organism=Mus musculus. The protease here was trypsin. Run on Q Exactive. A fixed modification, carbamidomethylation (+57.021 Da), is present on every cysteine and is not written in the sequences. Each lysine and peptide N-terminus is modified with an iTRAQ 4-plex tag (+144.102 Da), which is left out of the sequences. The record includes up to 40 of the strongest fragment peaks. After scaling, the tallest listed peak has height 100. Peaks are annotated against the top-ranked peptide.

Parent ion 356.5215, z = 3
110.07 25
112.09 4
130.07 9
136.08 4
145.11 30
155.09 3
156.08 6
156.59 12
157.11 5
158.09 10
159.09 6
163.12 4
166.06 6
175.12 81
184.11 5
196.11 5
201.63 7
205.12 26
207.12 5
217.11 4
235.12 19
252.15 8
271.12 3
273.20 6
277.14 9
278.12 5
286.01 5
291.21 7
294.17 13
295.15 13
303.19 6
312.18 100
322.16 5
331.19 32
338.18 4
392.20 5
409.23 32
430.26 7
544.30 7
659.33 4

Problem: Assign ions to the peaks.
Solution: {"imm(H)": 110.07, "imm(R-NH3)": 112.09, "whole tag": 145.11, "y(2) 2+": 156.59, "y(1)-H2O": 157.11, "y(1)-NH3": 158.09, "imm(W)": 159.09, "y(1)": 175.12, "y(3) 2+": 205.12, "int(PH-CO)": 207.12, "int(PH)": 235.12, "y(2)-H2O": 294.17, "y(2)-NH3": 295.15, "a(1)": 303.19, "y(2)": 312.18, "b(1)": 331.19, "y(3)-NH3": 392.20, "y(3)": 409.23, "b(2)": 430.26, "b(3)": 544.30, "b(4)": 659.33}

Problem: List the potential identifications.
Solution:
1) WVNDPHR: secure, 99%

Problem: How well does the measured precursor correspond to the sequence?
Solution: Calc. m/z 356.5216, error -0.3 ppm.

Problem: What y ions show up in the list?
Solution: y1, y2 and y3.

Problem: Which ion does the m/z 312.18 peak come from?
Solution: Assignment for m/z 312.18: y(2), i.e. the last 2 residues (HR), charge 1+.

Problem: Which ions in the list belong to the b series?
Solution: b1, b2, b3 and b4.